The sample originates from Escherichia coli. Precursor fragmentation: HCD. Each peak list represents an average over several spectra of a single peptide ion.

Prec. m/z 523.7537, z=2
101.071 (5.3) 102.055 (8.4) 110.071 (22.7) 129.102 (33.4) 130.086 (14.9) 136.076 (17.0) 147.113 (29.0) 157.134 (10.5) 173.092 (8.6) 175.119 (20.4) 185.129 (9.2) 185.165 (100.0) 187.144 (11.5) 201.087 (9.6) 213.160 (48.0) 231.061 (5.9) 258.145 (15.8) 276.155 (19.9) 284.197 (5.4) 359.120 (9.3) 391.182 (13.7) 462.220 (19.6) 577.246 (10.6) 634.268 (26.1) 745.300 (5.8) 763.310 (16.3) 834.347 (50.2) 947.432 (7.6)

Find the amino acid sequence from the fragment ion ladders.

The precursor ion (m/z 523.7537, charge 2+) has a neutral mass of 1045.493 Da.

y ions: C-terminus first, starting mass water plus a proton (19.018):
y1 147.113: +128.095 = K
y2 276.155: +129.042 = E
y3 391.182: +115.027 = D
y4 462.220: +71.038 = A
y5 577.246: +115.026 = a mass that would fit D
y6 634.268: +57.022 = G
y7 763.310: +129.042 = E
y8 834.347: +71.037 = A
y9 947.432: +113.085 = L/I
Mass difference, last y ion to MH+: 99.07 = V

b series from the N-terminal end, starting value H+ (1.007):
b2 213.160: +212.153 = a gap that could be L/I + V
b3 284.197: +71.037 = A

Sequence with mass gaps: VLAEG<gap 115.026>ADEK. L = Leu or Ile.

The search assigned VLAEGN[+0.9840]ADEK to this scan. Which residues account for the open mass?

- N[+0.9840]: calculated 115.027, observed 115.026
Peptide mass: 1045.493 Da (calculated).

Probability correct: 99%
Fragment annotation: [(147.113, "y1"), (276.155, "y2"), (391.182, "y3"), (462.220, "y4"), (577.246, "y5"), (634.268, "y6"), (763.310, "y7"), (834.347, "y8"), (947.432, "y9"), (213.160, "b2"), (284.197, "b3"), (129.102, "y1-H2O"), (130.086, "y1-NH3"), (258.145, "y2-H2O"), (745.300, "y7-H2O"), (185.165, "a2"), (157.134, "int LA-CO"), (173.092, "int AE-CO"), (185.129, "int LA"), (201.087, "int AE"), (359.120, "int GN[+0.9840]AD"), (102.055, "imm E")]